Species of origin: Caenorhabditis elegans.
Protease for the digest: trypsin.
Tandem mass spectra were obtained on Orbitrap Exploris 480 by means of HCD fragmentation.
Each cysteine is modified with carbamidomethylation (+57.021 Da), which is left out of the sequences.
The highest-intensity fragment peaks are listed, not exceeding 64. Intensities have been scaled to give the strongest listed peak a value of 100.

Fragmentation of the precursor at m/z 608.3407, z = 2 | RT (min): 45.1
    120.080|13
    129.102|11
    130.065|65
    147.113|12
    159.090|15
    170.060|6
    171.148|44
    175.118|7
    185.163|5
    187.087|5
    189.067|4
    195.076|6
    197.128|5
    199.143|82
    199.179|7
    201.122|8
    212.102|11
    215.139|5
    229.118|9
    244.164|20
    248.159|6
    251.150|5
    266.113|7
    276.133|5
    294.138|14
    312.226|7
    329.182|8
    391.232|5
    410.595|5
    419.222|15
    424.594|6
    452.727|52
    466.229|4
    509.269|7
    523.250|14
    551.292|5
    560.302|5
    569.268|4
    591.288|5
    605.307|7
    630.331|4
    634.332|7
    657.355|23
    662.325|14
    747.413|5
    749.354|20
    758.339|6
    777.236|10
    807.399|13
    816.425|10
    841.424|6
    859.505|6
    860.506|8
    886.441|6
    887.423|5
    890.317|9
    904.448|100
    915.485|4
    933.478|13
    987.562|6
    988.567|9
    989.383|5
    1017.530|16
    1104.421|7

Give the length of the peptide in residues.
It has 12 residues.

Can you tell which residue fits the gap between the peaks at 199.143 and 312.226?
The step is 113.083; leucine or isoleucine (L/I) has residue mass 113.084 and matches it.

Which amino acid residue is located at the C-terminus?
Lysine (K).

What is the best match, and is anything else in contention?
* VVIPGNLGFGDK [99%]

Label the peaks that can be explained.
ion	m/z
immonium F	120.080
y1-18	129.102
y1	147.113
a2	171.148
b2	199.143
b3	312.226
y9^2+	452.727
y4	466.229
y10^2+	509.269
y5	523.250
y8	807.399
y9-18	886.441
y9-17	887.423
y9	904.448
y10	1017.530